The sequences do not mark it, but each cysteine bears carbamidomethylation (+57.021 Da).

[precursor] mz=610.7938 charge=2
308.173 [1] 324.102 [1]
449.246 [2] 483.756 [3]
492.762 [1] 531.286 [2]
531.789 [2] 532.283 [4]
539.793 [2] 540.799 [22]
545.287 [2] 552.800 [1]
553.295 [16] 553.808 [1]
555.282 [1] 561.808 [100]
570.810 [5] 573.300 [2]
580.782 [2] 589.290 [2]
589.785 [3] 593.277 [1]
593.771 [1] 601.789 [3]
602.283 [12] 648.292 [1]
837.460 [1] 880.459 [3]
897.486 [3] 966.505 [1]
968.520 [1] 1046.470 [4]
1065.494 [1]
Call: RS[Phospho]PARPATER
Posterior probability: 90%
Precursor mass error: -7.6 ppm; Source protein: Junctophilin-2 (JPH2, Q9BR39); Residues: 533-542; Protein's organism: Homo sapiens; Observed mass: 1219.573 Da; Order not shown by the fragments: R1-S2, P3-R5, P6-E9
Annotation:
* 324.10 = b2
* 449.25 = y8²⁺
* 483.76 = y9-H3PO4²⁺
* 555.28 = y5-H2O
* 561.81 = precursor-H3PO4²⁺
* 573.30 = y5
* 601.79 = precursor-H2O²⁺
* 602.28 = precursor-NH3²⁺
* 648.29 = b5
* 880.46 = y8-NH3
* 897.49 = y8
* 966.51 = y9-H3PO4
* 1046.47 = b9

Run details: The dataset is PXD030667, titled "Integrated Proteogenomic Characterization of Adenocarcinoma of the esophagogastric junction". Species sampled: Homo sapiens. Digestion was done with trypsin. Instrument used: autoflex.